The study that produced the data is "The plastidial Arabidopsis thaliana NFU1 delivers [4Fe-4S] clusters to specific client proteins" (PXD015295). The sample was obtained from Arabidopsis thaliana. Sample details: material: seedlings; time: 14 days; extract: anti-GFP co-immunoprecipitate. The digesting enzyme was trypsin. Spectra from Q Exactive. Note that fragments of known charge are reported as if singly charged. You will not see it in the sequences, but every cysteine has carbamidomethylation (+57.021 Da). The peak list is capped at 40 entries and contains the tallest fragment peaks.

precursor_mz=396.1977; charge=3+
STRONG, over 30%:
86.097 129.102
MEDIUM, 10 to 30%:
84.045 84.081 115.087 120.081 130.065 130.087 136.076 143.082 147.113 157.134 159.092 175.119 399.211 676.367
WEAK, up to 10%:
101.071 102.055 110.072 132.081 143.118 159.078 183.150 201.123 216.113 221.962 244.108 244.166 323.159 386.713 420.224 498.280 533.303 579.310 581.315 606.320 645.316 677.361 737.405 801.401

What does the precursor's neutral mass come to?
Multiplying (m/z − 1.00728) by 3 gives a neutral mass of 1185.571 Da.

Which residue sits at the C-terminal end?
Arginine (R).

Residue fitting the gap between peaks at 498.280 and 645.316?
The observed gap, 147.036, agrees with the residue mass of methionine (M) with oxidation, 147.035.

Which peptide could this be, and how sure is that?
AAGWGVM[Oxidation]VSHR
Confidence in the match: 0.99

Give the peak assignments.
a2 at 115.087 | y1 at 175.119 | Imm-W at 159.092 | y3 at 399.211 | b2 at 143.082 | y7-CH4SO at 737.405 | y4 at 498.280 | y5-CH4SO at 581.315 | y7 at 801.401 | y5²⁺ at 323.159 | y5 at 645.316 | Imm-H at 110.072

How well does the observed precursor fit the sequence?
That is an error of 0.0 ppm, since the calculated m/z is 396.1977.

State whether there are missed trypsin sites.
No missed cleavages.